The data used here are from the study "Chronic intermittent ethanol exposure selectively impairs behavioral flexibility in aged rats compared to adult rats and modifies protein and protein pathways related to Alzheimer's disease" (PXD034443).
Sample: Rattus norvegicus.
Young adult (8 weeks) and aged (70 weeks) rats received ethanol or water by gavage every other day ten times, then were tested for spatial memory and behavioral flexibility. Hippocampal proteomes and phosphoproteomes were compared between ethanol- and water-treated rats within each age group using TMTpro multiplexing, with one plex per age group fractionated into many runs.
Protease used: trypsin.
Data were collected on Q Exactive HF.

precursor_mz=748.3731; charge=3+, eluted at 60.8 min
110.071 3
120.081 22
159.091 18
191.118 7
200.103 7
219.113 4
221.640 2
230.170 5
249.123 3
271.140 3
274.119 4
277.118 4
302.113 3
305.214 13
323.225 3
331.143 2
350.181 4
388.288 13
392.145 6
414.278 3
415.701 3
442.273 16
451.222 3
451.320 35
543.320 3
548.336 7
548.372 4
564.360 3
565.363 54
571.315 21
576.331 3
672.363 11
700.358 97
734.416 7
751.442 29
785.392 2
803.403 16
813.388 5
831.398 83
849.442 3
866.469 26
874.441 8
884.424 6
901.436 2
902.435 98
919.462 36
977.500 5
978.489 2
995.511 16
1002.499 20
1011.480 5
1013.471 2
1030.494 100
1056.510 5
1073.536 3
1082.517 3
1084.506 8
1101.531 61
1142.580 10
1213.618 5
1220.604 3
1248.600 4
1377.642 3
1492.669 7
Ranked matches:
1) [TMTpro]-HEEMAQAFEDWNK[TMTpro] (confidence 0.99)
Mods: a TMTpro tag on the N-terminus and a TMTpro tag on K13; Chemical formula: C87[13C]14H149N21[15N]4O30S; Calculated monoisotopic mass: 2242.0974 Da; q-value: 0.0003; Order not fixed by the main ion series: none
Interpreted peaks: 451.32 -> y1+, 565.36 -> y2+, 751.44 -> y3+, 866.47 -> y4+, 995.51 -> y5+, 1142.58 -> y6+, 1213.62 -> y7+, 442.27 -> b1+, 221.64 -> b1++, 571.32 -> b2+, 700.36 -> b3+, 831.40 -> b4+, 902.44 -> b5+, 1030.49 -> b6+, 1101.53 -> b7+, 1248.60 -> b8+, 1377.64 -> b9+, 1492.67 -> b10+, 548.34 -> y2-NH3+, 734.42 -> y3-NH3+, 849.44 -> y4-NH3+, 977.50 -> y5-H2O+, 978.49 -> y5-NH3+, 813.39 -> b4-H2O+, 884.42 -> b5-H2O+, 1013.47 -> b6-NH3+, 1084.51 -> b7-NH3+, 414.28 -> a1+, 543.32 -> a2+, 672.36 -> a3+, 803.40 -> a4+, 874.44 -> a5+, 1002.50 -> a6+, 1073.54 -> a7+, 1220.60 -> a8+, 191.12 -> int AF-CO, 200.10 -> int AQ, 219.11 -> int AF, 249.12 -> int FE-CO, 271.14 -> int AQA, 274.12 -> int DW-CO, 277.12 -> int FE, 302.11 -> int DW, 331.14 -> int MAQ, 392.15 -> int FED, 110.07 -> immonium H, 120.08 -> immonium F, 159.09 -> immonium W, 305.21 -> intact tag